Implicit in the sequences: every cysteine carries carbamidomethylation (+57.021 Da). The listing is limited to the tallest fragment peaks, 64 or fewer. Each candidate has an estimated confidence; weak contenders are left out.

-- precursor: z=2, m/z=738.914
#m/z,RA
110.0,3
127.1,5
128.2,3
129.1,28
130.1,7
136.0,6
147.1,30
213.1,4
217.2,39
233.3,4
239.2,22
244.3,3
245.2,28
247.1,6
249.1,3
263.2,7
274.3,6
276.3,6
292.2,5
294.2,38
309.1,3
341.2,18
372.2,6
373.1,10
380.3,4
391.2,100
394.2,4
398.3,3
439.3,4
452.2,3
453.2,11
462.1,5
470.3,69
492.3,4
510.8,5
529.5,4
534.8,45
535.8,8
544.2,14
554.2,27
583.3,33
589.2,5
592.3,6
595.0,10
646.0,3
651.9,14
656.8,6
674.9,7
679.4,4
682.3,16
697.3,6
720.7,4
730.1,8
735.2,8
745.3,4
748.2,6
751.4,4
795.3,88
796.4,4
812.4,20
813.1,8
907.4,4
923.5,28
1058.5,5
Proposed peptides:
- VRVDLPDKYPFK - almost certain
PTMs: none | Chemical formula: C70H109N17O18 | Calculated mass: 1475.8136 Da | Matched intensity: 58%
Identified fragments: {"y3": 391.2, "b7": 795.3, "b4": 470.3, "y2": 294.2, "b5": 583.3, "y1": 147.1, "b8": 923.5, "y1-H2O": 129.1, "y4": 554.2, "b2-NH3": 239.2, "y5": 682.3, "b4-NH3": 453.2, "y3-H2O": 373.1, "immonium Y": 136.0, "a9": 1058.5, "b7+i": 796.4, "b4-H2O": 452.2}

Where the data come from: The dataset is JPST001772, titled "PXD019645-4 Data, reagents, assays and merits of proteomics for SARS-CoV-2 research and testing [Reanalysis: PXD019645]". enzyme=trypsin. Spectra from Orbitrap Fusion Lumos. Fragment masses are of low resolution, good to about 0.5 m/z.